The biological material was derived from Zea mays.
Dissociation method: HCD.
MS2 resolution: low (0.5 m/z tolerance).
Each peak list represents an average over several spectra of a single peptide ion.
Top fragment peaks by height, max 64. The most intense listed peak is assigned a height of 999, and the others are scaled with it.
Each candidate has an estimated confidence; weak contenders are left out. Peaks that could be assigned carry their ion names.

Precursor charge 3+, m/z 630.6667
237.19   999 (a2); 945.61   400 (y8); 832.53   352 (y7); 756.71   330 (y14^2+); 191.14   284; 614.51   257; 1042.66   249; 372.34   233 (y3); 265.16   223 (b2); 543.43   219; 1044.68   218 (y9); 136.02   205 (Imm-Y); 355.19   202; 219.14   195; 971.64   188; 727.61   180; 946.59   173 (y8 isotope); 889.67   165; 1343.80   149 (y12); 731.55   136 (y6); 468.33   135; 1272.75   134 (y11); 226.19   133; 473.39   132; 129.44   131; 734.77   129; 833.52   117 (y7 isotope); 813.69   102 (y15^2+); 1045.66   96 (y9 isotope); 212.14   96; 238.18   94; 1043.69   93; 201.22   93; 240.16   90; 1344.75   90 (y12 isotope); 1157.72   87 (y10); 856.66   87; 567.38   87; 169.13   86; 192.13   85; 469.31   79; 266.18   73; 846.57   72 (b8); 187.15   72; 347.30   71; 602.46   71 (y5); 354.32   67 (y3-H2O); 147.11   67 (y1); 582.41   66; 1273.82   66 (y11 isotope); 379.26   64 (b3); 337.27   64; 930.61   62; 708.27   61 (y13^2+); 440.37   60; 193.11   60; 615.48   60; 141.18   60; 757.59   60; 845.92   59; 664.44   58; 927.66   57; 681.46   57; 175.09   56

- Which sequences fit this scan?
  TYNPAADLVLTEETPKK
Conf.: secure

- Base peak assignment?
  The peak at m/z 237.19 belongs to a2, i.e. the first 2 residues (TY), charge 1+, minus CO.